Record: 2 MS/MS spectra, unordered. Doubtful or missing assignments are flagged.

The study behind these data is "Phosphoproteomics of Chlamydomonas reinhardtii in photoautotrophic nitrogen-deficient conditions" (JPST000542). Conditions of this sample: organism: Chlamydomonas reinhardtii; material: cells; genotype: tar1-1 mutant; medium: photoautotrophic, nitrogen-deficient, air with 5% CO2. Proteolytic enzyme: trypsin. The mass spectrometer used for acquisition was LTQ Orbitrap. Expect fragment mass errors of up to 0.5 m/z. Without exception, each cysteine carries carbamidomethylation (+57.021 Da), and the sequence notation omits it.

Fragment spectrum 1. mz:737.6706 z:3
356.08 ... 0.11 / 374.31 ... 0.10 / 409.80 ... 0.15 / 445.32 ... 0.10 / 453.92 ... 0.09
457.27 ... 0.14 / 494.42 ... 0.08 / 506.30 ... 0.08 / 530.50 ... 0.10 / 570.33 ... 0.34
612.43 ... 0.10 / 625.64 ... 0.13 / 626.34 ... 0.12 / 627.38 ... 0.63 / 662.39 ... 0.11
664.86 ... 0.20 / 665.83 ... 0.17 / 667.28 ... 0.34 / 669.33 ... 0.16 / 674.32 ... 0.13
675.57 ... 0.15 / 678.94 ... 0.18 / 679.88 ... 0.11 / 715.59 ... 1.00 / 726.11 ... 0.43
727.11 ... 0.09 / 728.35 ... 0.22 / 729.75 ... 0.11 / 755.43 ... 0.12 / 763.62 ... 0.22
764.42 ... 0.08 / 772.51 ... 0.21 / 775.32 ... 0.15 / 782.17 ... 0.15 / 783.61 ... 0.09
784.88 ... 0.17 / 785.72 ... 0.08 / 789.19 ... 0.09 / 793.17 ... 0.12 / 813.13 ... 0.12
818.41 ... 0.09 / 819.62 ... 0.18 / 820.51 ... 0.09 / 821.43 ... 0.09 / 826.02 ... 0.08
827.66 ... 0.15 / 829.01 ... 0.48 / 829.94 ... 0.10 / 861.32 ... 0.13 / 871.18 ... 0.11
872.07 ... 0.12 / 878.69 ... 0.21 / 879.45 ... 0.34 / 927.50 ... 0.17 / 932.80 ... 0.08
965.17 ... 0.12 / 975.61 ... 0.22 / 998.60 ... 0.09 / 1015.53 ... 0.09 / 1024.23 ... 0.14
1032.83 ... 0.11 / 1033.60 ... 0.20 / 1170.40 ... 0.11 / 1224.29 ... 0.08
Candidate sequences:
1. SGS[+79.9663]AATLNTPDECSLGPVGAVK: possible, 60%
2. S[+79.9663]GSAATLNTPDECSLGPVGAVK: unlikely, 35%
Interpreted peaks, assuming the first: 356.08 -> b5-98 or y4-18, 374.31 -> y4, 453.92 -> b5, 457.27 -> b6-98, 494.42 -> y10^2, 570.33 -> y6, 627.38 -> y7, 664.86 -> y13^2, 715.59 -> y14^2, 772.51 -> y15^2 or b16-98^2, 782.17 -> b8, 827.66 -> y9, 829.01 -> y16^2, 879.45 -> y17^2, 1224.29 -> b12

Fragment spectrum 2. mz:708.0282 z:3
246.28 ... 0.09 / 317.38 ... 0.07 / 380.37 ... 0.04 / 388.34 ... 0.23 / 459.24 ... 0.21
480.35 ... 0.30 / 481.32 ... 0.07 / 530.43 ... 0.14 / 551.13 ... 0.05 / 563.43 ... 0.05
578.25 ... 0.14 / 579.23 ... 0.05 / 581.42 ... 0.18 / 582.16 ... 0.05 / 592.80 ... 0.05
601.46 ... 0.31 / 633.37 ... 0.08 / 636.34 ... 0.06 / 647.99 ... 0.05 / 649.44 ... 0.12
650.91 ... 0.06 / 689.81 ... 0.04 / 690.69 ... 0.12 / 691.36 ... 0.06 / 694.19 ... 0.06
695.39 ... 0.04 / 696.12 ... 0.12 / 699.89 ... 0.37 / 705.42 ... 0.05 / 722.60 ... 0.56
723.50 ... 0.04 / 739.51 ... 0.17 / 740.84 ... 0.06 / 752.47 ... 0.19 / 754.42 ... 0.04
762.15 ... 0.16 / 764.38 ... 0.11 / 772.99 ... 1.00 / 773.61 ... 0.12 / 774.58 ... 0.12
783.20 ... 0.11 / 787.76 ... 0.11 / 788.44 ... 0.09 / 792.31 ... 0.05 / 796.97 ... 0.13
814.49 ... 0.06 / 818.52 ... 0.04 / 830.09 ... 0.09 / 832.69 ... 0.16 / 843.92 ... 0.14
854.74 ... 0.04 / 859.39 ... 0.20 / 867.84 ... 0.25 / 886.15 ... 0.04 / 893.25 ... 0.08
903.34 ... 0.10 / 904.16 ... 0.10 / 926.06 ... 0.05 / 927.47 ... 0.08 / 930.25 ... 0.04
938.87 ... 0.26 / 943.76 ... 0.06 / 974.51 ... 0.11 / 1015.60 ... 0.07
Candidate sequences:
1. AS[+79.9663]LLLTPSQLMQSAAAAAAAR: likely, 80%
2. ASLLLT[+79.9663]PSQLMQSAAAAAAAR: unlikely, 5%
3. ASLLLTPSQLMQS[+79.9663]AAAAAAAR: unlikely, 5%
Interpreted peaks, assuming the first: 246.28 -> y2, 317.38 -> y3, 380.37 -> y9^2, 388.34 -> y4, 459.24 -> y5, 480.35 -> b5-98, 481.32 -> b5-98 isotope, 530.43 -> y6, 578.25 -> b5, 579.23 -> b5 isotope, 581.42 -> b6-98, 601.46 -> y7, 633.37 -> b12-98^2, 722.60 -> y15^2, 752.47 -> b14-18^2, 772.99 -> y16^2, 796.97 -> b15^2, 832.69 -> b16^2, 854.74 -> b18-98^2, 886.15 -> y18^2, 974.51 -> b9-17 or b20^2